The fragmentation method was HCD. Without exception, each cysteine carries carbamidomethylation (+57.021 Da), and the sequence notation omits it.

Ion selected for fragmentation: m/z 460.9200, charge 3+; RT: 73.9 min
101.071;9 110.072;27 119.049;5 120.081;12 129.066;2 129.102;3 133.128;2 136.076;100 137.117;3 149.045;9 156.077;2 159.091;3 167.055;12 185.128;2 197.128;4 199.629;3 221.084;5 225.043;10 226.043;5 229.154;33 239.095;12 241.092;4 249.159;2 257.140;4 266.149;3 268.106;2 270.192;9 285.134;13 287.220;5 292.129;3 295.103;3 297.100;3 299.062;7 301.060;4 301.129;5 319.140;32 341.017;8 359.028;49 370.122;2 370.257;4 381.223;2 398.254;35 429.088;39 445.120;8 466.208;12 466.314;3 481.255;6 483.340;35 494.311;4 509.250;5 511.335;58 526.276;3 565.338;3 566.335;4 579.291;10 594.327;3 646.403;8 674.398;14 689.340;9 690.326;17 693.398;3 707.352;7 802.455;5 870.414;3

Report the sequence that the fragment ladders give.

The neutral mass of the precursor (m/z 460.9200, 3+) is 1379.738 Da.

Reading the y ions from the C-terminus, with water plus a proton (19.018) as the start:
y2 319.140: +300.122 = a gap that may be H + Y, or N + W (this step gives no order)
y3 466.208: +147.068 = F
y4 579.291: +113.083 = L/I
y5 707.352: +128.061 = Q
y6 870.414: +163.062 = Y
Delta (MH+ - last y): 510.33 = a gap, not read here

b ladder as read from the N-terminus, with a proton (1.007) as the base:
b2 270.192: +269.185 = a gap that may be L/I + R (this step gives no order)
b3 398.254: +128.062 = Q
b4 511.335: +113.081 = L/I
b5 674.398: +163.063 = Y
b6 802.455: +128.057 = Q

Sequence with mass gaps: [269.185 Da]QLYQLF[300.122 Da]. Each L may be isoleucine.

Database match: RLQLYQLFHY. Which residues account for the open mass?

269.185: RL, 269.185 by calculation
300.122: HY, 300.122 by calculation
Whole peptide: calculated 1379.735 Da, measured 1379.738.

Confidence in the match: 99%
Fragment ions: 101.071 -> imm. Q, 110.072 -> imm. H, 120.081 -> imm. F, 136.076 -> imm. Y, 199.629 -> b(3)++, 257.140 -> int. FH-CO, 270.192 -> b(2), 285.134 -> int. FH, 292.129 -> int. YQ, 301.129 -> y(2)-H2O, 319.140 -> y(2), 370.257 -> a(3), 381.223 -> b(3)-NH3, 398.254 -> b(3), 466.208 -> y(3), 483.340 -> a(4), 494.311 -> b(4)-NH3, 511.335 -> b(4), 526.276 -> int. QLFH, 579.291 -> y(4), 646.403 -> a(5), 674.398 -> b(5), 690.326 -> y(5)-NH3, 707.352 -> y(5), 802.455 -> b(6), 870.414 -> y(6)